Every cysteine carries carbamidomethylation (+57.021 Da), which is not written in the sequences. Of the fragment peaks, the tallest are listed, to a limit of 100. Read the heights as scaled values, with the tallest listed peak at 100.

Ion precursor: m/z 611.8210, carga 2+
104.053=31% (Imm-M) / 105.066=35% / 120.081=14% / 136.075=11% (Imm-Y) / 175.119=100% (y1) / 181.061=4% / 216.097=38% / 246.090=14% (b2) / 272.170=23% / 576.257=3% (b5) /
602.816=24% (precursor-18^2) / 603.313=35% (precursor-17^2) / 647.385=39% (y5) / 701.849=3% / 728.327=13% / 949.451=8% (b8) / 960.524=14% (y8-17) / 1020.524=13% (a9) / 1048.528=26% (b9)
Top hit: MNSSRPYLVR, probability 0.90
Elemental formula: C52H87N17O15S | Calculated monoisotopic mass: 1221.6288 Da | Error: -1.1 ppm | Intensity explained: 71% | Backbone bonds with an ion: 4 of 9 | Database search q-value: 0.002 | Protein match: ClpXP protease specificity-enhancing factor (sspB, Q88N91) | Position in protein: 11-20 | Measured neutral mass: 1221.627 Da | Residues whose order the peaks leave open: M1-N2, S3-R5, P6-L8

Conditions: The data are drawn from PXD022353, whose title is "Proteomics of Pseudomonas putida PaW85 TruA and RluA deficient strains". This one is from Pseudomonas putida KT2440. The sample: strain: PaW85 (KT2440 isogenic); material: whole cells; genotype: truA deletion; medium: M9 glucose + casamino acids; time: mid-log phase. For digestion, trypsin was used. The instrument used was LTQ Orbitrap XL.